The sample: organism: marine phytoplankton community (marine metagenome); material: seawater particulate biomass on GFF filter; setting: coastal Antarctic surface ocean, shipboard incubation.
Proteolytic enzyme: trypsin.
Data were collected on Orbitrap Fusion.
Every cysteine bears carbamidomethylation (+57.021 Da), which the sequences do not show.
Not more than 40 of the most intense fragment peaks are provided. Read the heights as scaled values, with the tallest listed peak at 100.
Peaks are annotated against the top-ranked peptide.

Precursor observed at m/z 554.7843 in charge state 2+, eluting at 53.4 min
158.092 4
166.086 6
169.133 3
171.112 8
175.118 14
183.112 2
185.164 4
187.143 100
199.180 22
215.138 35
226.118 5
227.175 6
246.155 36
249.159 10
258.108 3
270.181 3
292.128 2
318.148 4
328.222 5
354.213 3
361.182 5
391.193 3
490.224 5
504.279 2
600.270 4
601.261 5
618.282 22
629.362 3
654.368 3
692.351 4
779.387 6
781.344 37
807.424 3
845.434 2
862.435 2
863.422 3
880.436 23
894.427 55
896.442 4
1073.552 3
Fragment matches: [(175.118, "y1"), (246.155, "y2"), (361.182, "y3"), (490.224, "y4"), (618.282, "y5"), (781.344, "y6"), (894.427, "y7"), (215.138, "b2"), (328.222, "b3"), (158.092, "y1-NH3"), (600.270, "y5-H2O"), (601.261, "y5-NH3"), (187.143, "a2"), (199.180, "int(IL-CO)"), (227.175, "int(IL)"), (258.108, "int(QE)"), (292.128, "int(YQ)")]
Peptide candidates:
1. TILYQEDAR - very high
Modified residues: none
Calculated monoisotopic mass: 1107.5560 Da
Bonds covered: 7 of 8
Precursor neutral mass: 1107.554 Da
Order taken from the database: T1-I2